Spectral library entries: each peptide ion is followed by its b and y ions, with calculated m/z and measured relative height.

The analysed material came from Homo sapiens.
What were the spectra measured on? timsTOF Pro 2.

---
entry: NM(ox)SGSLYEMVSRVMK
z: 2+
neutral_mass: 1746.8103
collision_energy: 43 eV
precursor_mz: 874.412
mzs: [262.086,278.153,377.222,620.355,719.423,769.319,850.464,898.361,979.506,1029.402,1142.570,1255.654,1342.686,1371.603,1399.707,1486.739]
intensities: [92.7,57.3,100.0,91.1,79.1,64.5,50.8,20.2,38.7,37.9,51.6,49.2,53.2,17.7,54.8,37.9]
label: ["b2","y2","y3","y5","y6","b7","y7","b8","y8","b9","y9","y10","y11","b12","y12","y13"]

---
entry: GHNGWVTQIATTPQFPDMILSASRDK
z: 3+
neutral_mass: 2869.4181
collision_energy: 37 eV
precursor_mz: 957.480
mzs: [388.717,616.819,651.300,802.909,819.905,939.475,1338.676,1379.699,1604.810]
intensities: [72.1,73.9,62.2,100.0,71.2,92.8,38.7,68.5,21.6]
label: ["y7++","y11++","b6","y14++","b15++","y17++","y24++","y12","y14"]

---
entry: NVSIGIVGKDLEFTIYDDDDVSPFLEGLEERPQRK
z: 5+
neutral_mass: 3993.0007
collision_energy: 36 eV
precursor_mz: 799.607
mzs: [301.151,414.235,471.256,528.301,528.325,556.812,584.340,613.343,621.333,677.875,683.409,684.426,686.877,737.401,740.430,751.410,799.936,843.452,868.525,875.475,892.986,950.500,983.552,1008.013,1065.527,1096.636,1105.529,1112.617,1123.040,1155.063,1204.572,1225.679,1261.114,1311.638,1372.747,1473.795,1586.879]
intensities: [29.1,21.3,26.6,14.8,18.5,38.4,23.8,25.3,9.5,28.1,21.6,21.1,35.3,31.6,17.0,30.8,53.9,100.0,21.8,26.3,16.0,21.3,18.8,32.3,25.1,25.3,31.6,17.3,33.1,6.0,44.6,26.1,21.8,23.1,2.5,8.3,6.5]
label: ["b3","b4","b5","y8++","y4","y9++","b6","b12++","y10++","y11++","b7","y5","b13++","b14++","b8","y12++","y13++","y14++","b9","b16++","y15++","y16++","b10","y17++","y18++","b11","b20++","y9","y19++","b21++","y20++","b12","y21++","y22++","b13","b14","b15"]